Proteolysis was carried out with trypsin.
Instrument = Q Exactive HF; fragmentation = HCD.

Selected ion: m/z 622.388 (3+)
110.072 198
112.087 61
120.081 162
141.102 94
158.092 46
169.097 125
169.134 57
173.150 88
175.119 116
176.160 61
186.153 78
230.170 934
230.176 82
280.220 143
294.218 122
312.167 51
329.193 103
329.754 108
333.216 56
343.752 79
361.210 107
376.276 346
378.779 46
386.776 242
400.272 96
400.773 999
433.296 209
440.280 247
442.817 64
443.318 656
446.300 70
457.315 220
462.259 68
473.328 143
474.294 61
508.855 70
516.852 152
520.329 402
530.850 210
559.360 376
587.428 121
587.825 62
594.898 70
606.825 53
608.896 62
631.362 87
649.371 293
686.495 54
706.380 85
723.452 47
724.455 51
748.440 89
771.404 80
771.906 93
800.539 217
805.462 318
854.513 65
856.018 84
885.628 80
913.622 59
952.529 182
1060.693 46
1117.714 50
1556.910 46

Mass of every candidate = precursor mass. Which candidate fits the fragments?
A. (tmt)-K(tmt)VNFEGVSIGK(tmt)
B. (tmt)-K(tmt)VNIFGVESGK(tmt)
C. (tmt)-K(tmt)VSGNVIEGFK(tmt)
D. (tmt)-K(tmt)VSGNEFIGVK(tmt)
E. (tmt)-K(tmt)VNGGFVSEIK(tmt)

It's B: (tmt)-K(tmt)VNIFGVESGK(tmt).

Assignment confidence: 99%
Ion assignments: 120.081 [Imm-F], 230.170 [tag ion], 294.218 [b1++], 343.752 [b2++], 376.276 [y1+], 400.773 [b3++], 433.296 [y2+], 457.315 [b4++], 520.329 [y3+], 530.850 [b5++], 559.360 [b6++], 587.428 [b1+], 608.896 [b7++], 631.362 [y4-H2O+], 649.371 [y4+], 686.495 [b2+], 748.440 [y5+], 800.539 [b3+], 805.462 [y6+], 885.628 [a4+], 913.622 [b4+], 952.529 [y7+], 1060.693 [b5+], 1117.714 [b6+]